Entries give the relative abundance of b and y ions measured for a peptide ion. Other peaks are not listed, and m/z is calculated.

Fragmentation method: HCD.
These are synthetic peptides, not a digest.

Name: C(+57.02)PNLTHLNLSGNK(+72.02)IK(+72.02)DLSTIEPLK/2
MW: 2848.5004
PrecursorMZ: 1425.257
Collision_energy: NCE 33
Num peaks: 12
147.113 23 y1
260.197 17 y2
357.250 100 y3
486.292 22 y4
599.376 8 y5
787.456 20 y7
900.540 16 y8
1015.567 13 y9
1132.628 9 y19^2
1207.589 10 b11
1215.683 11 y10
1328.767 8 y11

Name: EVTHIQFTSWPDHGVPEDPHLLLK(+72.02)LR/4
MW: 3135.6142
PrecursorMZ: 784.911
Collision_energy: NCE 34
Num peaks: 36
175.119 14 y1
229.118 3 b2
288.203 5 y2
330.166 2 b3
467.225 22 b4
482.819 47 y7^2
488.319 18 y3
531.345 88 y8^2
565.990 3 y14^3
580.309 17 b5
601.403 28 y4
636.683 3 y16^3
701.906 17 y11^2
708.367 9 b6
714.487 62 y5
770.691 1 b20^3
779.951 2 y13^2
789.870 4 b13^2
818.381 13 b14^2
827.571 100 y6
848.481 4 y14^2
855.436 8 b7
867.915 17 b15^2
954.521 5 y16^2
956.484 5 b8
964.630 10 y7
1038.477 15 b18^2
1043.516 6 b9
1061.683 19 y8
1155.532 4 b20^2
1215.134 1 y20^2
1229.595 4 b10
1268.616 2 b22^2
1402.805 18 y11
1441.675 3 b12
1734.823 2 b15

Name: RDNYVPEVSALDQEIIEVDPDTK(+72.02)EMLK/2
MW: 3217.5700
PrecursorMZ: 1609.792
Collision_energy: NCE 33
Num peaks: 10
272.135 17 b2
391.237 24 y3
549.242 15 b4
648.310 56 b5
720.396 17 y5
821.444 36 y6
874.405 16 b7
1033.523 100 y8
1148.550 32 y9
1359.654 32 b12

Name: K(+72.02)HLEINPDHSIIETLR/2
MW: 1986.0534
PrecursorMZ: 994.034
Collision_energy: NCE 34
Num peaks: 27
175.119 14 y1
288.203 2 y2
338.182 100 b2
389.251 9 y3
451.266 39 b3
518.293 5 y4
580.309 37 b4
622.307 3 b10^2
631.377 6 y5
647.841 2 y11^2
693.393 15 b5
704.383 2 y12^2
744.461 3 y6
807.436 15 b6
825.446 5 y14^2
831.493 10 y7
893.976 8 y15^2
904.489 2 b7
968.552 45 y8
1019.516 7 b8
1083.579 7 y9
1156.575 2 b9
1180.632 55 y10
1294.675 39 y11
1407.759 20 y12
1536.802 20 y13
1649.886 19 y14

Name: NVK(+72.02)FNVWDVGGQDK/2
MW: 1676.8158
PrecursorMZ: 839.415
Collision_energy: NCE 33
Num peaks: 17
147.113 20 y1
214.119 28 b2
262.140 12 y2
390.198 7 y3
414.235 98 b3
447.220 22 y4
504.241 94 y5
561.303 24 b4
603.310 78 y6
675.346 6 b5
718.337 59 y7
774.414 8 b6
904.416 100 y8
1003.484 38 y9
1117.527 66 y10
1264.596 81 y11
1464.712 35 y12

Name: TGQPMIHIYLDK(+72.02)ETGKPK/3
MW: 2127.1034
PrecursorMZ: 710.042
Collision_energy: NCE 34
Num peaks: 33
147.113 46 y1
159.076 71 b2
244.166 83 y2
287.135 38 b3
372.261 7 y3
384.188 4 b4
429.282 16 y4
430.248 7 y7^2
487.761 4 y8^2
515.228 4 b5
530.330 38 y5
544.303 3 y9^2
625.835 3 y10^2
628.312 4 b6
659.372 24 y6
750.906 44 y12^2
765.371 9 b7
799.898 4 b13^2
807.448 19 y13^2
859.488 29 y7
872.969 6 y14^2
878.455 6 b8
921.495 100 y15^2
974.515 35 y8
1014.035 6 y17^2
1087.599 31 y9
1154.603 5 b10
1250.663 89 y10
1269.630 4 b11
1363.747 41 y11
1500.806 21 y12
1598.788 16 b13
1613.890 3 y13

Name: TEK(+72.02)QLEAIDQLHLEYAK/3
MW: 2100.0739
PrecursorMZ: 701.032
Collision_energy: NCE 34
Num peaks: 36
147.113 38 y1
218.150 81 y2
231.098 41 b2
312.174 2 y5^2
380.703 13 y6^2
381.213 39 y3
431.214 59 b3
437.245 3 y7^2
493.264 7 b8^2
501.274 8 y8^2
510.256 37 y4
558.788 25 y9^2
559.272 18 b4
615.330 22 y10^2
623.340 48 y5
650.848 35 y11^2
671.348 2 b11^2
672.356 8 b5
715.370 29 y12^2
760.399 82 y6
771.912 32 y13^2
801.399 6 b6
835.941 7 y14^2
860.941 3 b14^2
872.436 6 b7
873.483 38 y7
935.999 10 y15^2
985.520 10 b8
1001.541 31 y8
1100.547 5 b9
1116.568 100 y9
1229.652 37 y10
1300.690 46 y11
1429.732 31 y12
1542.816 19 y13
1670.875 2 y14

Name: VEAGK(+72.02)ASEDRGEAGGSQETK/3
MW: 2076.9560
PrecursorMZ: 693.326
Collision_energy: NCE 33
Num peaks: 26
147.113 10 y1
229.118 56 b2
248.160 21 y2
300.155 8 b3
357.177 5 b4
377.203 5 y3
505.262 2 y4
557.293 1 b5
560.273 6 y11^2
592.294 2 y5
617.787 9 y12^2
649.315 2 y6
682.308 5 y13^2
706.337 8 y7
725.824 44 y14^2
761.342 69 y15^2
777.374 8 y8
861.400 14 y16^2
889.911 49 y17^2
925.430 100 y18^2
963.438 3 y10
989.951 22 y19^2
1119.539 4 y11
1234.566 2 y12
1450.641 2 y14
1521.678 2 y15

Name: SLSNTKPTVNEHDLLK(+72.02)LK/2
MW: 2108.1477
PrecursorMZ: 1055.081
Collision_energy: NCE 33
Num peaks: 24
147.113 4 y1
201.123 19 b2
260.197 8 y2
288.155 12 b3
460.313 22 y3
503.246 21 b5
631.341 5 b6
686.481 14 y5
712.344 23 b13^2
728.394 5 b7
739.914 11 y12^2
768.886 24 b14^2
801.508 11 y6
803.962 9 y13^2
825.428 15 b15^2
911.507 4 y15^2
925.486 9 b16^2
938.567 13 y7
955.023 5 y16^2
1171.595 6 b11
1181.652 11 y9
1478.821 100 y12
1606.916 10 y13
1649.849 6 b15

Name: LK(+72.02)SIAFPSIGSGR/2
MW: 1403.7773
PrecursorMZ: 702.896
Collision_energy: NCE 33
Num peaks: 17
175.119 5 y1
232.140 1 y2
314.207 29 b2
376.194 6 y4
401.239 21 b3
410.719 1 y8^2
489.278 2 y5
514.324 1 b4
576.310 2 y6
585.361 2 b5
646.354 1 y12^2
673.363 58 y7
820.431 34 y8
891.468 48 y9
1004.552 21 y10
1091.584 100 y11
1291.700 1 y12